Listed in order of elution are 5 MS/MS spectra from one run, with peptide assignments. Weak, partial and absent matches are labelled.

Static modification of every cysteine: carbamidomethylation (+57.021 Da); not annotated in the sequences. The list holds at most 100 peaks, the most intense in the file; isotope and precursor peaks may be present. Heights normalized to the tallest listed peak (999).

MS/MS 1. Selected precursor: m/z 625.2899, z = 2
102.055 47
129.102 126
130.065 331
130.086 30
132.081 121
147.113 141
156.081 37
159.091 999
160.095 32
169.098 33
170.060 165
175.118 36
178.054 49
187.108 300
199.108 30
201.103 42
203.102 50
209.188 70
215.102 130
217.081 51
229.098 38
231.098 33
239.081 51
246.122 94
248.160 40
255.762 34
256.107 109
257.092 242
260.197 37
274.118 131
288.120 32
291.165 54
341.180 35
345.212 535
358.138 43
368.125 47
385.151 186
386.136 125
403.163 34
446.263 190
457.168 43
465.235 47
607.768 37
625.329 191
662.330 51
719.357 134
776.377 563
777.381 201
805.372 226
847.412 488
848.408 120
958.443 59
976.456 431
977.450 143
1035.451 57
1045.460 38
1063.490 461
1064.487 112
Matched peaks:
147.113,y1+
248.160,y2+
345.212,y3+
446.263,y4+
662.330,y6+
719.357,y7+
776.377,y8+
847.412,y9+
976.456,y10+
1063.490,y11+
274.118,b2+
403.163,b3+
129.102,y1-H2O+
130.086,y1-NH3+
958.443,y10-H2O+
256.107,b2-H2O+
385.151,b3-H2O+
246.122,a2+
199.108,int(TP)
203.102,int(ET-CO)
217.081,int(SE)
231.098,int(ET)
288.120,int(SEA)
102.055,imm E
159.091,imm W
160.095,imm W M+1
777.381,y8+ M+1
848.408,y9+ M+1
1064.487,y11+ M+1
Candidates:
* WSEAGGSETPTK: 99%

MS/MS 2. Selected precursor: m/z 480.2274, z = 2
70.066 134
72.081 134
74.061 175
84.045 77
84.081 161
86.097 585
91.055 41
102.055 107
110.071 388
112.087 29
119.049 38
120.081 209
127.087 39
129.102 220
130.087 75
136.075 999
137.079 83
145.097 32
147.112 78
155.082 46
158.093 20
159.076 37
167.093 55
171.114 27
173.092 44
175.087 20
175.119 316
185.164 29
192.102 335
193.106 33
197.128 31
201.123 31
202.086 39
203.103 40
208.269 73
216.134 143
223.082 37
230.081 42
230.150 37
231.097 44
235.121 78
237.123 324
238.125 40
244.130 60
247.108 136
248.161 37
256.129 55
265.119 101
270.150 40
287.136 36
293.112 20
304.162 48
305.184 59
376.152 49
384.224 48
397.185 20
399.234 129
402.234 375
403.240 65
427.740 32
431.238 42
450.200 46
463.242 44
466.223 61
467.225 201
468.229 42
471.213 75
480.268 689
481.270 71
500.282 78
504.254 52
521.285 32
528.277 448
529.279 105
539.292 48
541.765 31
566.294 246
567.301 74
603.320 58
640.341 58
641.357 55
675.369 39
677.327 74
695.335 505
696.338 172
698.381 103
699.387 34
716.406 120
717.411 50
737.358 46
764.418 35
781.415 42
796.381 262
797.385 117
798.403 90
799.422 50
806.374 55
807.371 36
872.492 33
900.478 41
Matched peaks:
175.119,y1+
304.162,y2+
467.225,y3+
566.294,y4+
695.335,y5+
796.381,y6+
265.119,b2+
158.093,y1-NH3+
287.136,y2-NH3+
450.200,y3-NH3+
677.327,y5-H2O+
247.108,b2-H2O+
376.152,b3-H2O+
237.123,a2+
72.081,imm V
74.061,imm T
84.045,imm E-H2O
102.055,imm E
112.087,imm R-NH3
136.075,imm Y
137.079,imm Y M+1
238.125,a2+ M+1
468.229,y3+ M+1
567.301,y4+ M+1
696.338,y5+ M+1
797.385,y6+ M+1
Candidates:
* YTEVYER: 99%
Probable co-eluting peptide: RLEELGTTHPGTK, charge 3, m/z 480.26; its peaks: y1+ 147.112, y2+ 248.161, y3+ 305.184, b3+ 399.234, y4+ 402.234, b4+ 528.277, y5+ 539.292, y6+ 640.341, b6+ 698.381, b8+ 900.478

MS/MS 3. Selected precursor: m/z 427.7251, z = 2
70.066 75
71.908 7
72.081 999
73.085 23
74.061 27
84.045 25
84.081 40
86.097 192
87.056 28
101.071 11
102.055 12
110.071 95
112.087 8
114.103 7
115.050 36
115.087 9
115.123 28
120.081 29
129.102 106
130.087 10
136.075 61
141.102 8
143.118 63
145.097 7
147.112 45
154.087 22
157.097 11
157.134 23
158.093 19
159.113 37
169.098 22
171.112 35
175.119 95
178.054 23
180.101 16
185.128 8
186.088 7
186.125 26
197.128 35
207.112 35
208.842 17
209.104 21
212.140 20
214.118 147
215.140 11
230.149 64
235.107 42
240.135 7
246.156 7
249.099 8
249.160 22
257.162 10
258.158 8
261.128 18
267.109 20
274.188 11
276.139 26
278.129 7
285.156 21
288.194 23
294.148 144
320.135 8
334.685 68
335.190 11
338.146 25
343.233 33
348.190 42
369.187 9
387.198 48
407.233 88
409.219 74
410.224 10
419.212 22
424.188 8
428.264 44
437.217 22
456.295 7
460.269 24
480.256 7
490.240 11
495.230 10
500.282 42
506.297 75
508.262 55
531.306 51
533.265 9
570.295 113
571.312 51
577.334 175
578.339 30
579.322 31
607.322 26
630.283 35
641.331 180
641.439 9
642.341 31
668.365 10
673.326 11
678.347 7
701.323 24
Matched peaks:
147.112,y1+
294.148,y2+
407.233,y3+
570.295,y4+
641.331,y5+
115.050,b2+
214.118,b3+
285.156,b4+
129.102,y1-H2O+
130.087,y1-NH3+
230.149,y2-CH4SO+
276.139,y2-H2O+
343.233,y3-CH4SO+
506.297,y4-CH4SO+
577.334,y5-CH4SO+
87.056,a2+
186.125,a3+
257.162,a4+
419.212,precursor-NH3++
143.118,int(VA-CO)
157.097,int(GV)
171.112,int(VA)
207.112,int(AY-CO)
235.107,int(AY)
261.128,int(IM(ox))
348.190,int(AYI)
424.188,int(YIM(ox))
495.230,int(AYIM(ox))
72.081,imm V
84.081,imm K-NH3
86.097,imm L/I
136.075,imm Y
73.085,imm V M+1
578.339,y5-CH4SO+ M+1
Candidates:
* GGVAYIM(ox)K: 99%

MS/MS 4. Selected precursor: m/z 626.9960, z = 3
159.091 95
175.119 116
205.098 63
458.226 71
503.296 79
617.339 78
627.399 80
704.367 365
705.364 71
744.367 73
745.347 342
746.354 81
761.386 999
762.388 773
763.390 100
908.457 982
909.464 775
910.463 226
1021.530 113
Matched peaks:
175.119,y1+
503.296,y4+
617.339,y5+
704.367,y6+
761.386,y7+
908.457,y8+
1021.530,y9+
745.347,b7+
744.367,y7-NH3+
205.098,int(FG)
159.091,imm W
705.364,y6+ M+1
746.354,b7+ M+1
762.388,y7+ M+1
763.390,y7+ M+2
909.464,y8+ M+1
910.463,y8+ M+2
Candidates:
* WTATAVDLIFGSNSQLR: 99%

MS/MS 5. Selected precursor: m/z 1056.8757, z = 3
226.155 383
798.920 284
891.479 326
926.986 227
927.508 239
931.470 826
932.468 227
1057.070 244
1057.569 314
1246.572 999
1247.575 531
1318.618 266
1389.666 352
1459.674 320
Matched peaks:
931.470,y9+
1246.572,y12+
1459.674,y15+
798.920,b15++
226.155,y2-H2O+
932.468,y9+ M+1
1247.575,y12+ M+1
Candidates:
* VAEPKPSKQDLFNAALAAAGEEPSTEATTPK: 60%

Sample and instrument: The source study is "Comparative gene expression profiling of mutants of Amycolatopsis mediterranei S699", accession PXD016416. The analysed material came from Amycolatopsis mediterranei S699. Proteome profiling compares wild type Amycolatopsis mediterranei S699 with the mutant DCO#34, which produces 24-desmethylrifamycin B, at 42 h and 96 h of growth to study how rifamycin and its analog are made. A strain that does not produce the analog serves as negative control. Sample conditions: material: cells. Digestion enzyme: trypsin. Measurements were performed with Q Exactive as the instrument.